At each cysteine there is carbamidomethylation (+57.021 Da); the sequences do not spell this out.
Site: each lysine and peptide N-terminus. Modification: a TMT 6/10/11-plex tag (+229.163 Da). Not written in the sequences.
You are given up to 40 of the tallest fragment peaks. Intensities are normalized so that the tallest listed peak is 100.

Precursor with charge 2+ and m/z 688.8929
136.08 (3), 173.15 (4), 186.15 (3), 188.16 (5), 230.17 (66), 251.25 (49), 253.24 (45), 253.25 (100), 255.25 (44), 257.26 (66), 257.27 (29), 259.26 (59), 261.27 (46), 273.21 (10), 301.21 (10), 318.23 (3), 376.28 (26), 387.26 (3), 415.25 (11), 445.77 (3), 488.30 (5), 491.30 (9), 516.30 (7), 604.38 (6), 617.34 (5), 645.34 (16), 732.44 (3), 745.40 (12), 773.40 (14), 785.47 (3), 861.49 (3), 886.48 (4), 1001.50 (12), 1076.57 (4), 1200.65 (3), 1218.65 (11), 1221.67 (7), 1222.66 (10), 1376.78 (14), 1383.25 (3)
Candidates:
  ANTEQIDK - 0.99
Error: -0.0 ppm | Intensity explained: 33% | Bond coverage: 7 of 7 | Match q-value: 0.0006 | Protein match: DNA helicase (MGAL_10B081820, A0A8B6G8E2) | Residues: 446-453
Labelled peaks: 230.17 [whole tag] | 273.21 [a1+] | 301.21 [b1+] | 376.28 [y1+] | 387.26 [a2+] | 415.25 [b2+] | 488.30 [a3+] | 491.30 [y2+] | 516.30 [b3+] | 604.38 [y3+] | 617.34 [a4+] | 645.34 [b4+] | 732.44 [y4+] | 745.40 [a5+] | 773.40 [b5+] | 861.49 [y5+] | 886.48 [b6+] | 1001.50 [b7+] | 1076.57 [y7+] | 1376.78 [parent+]

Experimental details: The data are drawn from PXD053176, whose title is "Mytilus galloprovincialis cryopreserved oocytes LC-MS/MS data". Organism of origin: Mytilus galloprovincialis. Sample details: material: oocytes; multiplexed conditions: seawater control, DMSO 1.5 M, ethylene glycol 1.5 M, each cryoprotectant with flash freezing or monitored slow freezing; fraction: 2. Digested with trypsin. Acquired on LTQ Orbitrap Elite.